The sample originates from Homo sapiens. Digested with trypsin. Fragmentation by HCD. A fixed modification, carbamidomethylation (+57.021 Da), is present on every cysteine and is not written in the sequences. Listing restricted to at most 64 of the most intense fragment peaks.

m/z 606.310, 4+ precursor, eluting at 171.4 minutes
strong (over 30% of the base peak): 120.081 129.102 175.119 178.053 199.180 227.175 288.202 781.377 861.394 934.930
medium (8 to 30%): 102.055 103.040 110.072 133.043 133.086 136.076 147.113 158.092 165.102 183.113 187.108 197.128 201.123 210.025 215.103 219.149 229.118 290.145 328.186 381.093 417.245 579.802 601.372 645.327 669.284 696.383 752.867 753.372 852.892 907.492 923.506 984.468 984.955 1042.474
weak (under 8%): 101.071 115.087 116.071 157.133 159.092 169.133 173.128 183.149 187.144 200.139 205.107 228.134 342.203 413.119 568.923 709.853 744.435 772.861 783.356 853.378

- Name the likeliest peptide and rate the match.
  LILDVFCGSQMHFVRSDELR (0.90)

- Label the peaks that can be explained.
  175.12 → y1
288.20 → y2
417.25 → y3
579.80 → y9^2
645.33 → y10^2
752.87 → y12^2
781.38 → y13^2
861.39 → y14^2
934.93 → y15^2
984.47 → y16^2
227.18 → b2
158.09 → y1-NH3
772.86 → y13-NH3^2
852.89 → y14-NH3^2
199.18 → a2
187.11 → int(DV-CO)
201.12 → int(LD-CO)
215.10 → int(DV)
229.12 → int(LD)
328.19 → int(LDV)
342.20 → int(ILD)
101.07 → immonium Q
102.06 → immonium E
110.07 → immonium H
120.08 → immonium F
133.04 → immonium C(cam)
753.37 → y12^2+i

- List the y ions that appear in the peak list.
  y1, y2, y3, y9, y10, y12, y13, y14, y15 and y16.

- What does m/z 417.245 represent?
  At m/z 417.245 the ion is y3, which denotes the last 3 residues (ELR), charge 1+.

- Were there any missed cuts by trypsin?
  Cleavage was missed after R15, for a total of 1.